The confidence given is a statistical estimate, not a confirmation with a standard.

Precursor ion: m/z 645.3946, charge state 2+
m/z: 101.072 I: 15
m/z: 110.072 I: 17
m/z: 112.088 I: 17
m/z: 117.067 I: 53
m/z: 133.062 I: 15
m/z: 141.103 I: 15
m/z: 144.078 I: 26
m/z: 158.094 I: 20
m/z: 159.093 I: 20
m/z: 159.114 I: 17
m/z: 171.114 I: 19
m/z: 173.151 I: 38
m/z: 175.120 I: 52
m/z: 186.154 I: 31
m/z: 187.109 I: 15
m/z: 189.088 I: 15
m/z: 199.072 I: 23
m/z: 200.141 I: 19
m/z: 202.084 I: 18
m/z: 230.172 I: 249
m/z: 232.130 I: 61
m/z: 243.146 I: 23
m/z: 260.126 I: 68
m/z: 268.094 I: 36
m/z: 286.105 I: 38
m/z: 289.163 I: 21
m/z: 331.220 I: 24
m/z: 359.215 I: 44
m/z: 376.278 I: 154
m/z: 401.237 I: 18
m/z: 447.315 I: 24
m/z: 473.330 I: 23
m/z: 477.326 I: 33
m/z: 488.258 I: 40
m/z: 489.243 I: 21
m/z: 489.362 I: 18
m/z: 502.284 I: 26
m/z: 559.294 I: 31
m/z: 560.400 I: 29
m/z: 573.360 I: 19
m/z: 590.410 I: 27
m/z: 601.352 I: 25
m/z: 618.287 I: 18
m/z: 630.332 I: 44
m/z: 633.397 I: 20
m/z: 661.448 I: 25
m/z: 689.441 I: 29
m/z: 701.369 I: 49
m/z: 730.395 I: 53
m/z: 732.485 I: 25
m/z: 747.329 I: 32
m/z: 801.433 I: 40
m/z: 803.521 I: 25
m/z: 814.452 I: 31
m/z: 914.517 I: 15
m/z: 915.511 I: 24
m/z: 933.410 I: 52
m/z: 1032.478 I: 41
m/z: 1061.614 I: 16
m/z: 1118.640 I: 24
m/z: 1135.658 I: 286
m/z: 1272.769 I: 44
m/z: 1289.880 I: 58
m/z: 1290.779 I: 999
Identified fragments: 376.278 = y1, 489.362 = y2, 560.400 = y3, 689.441 = y4, 401.237 = b2, 502.284 = b3, 601.352 = b4, 730.395 = b5, 801.433 = b6, 914.517 = b7, 573.360 = a4, 230.172 = whole tag
First choice: (tmt)-GNTVEAIK(tmt) (highly likely)
Mods: a TMT 6/10/11-plex tag on the N-terminus and a TMT 6/10/11-plex tag on K8; Molecular formula: C51[13C]8H102N12[15N]2O17; Precursor error: -0.8 ppm; Explained intensity: 20%; Bonds covered: 6 of 7; Order taken from the database: G1-N2

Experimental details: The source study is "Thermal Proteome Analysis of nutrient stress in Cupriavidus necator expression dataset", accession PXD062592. The sample originates from Cupriavidus necator H16. Conditions of this sample: strain: H16; material: cells. The protein sample was treated with trypsin for digestion. The measurements were made on Q Exactive. Note that fragments of known charge are reported as if singly charged.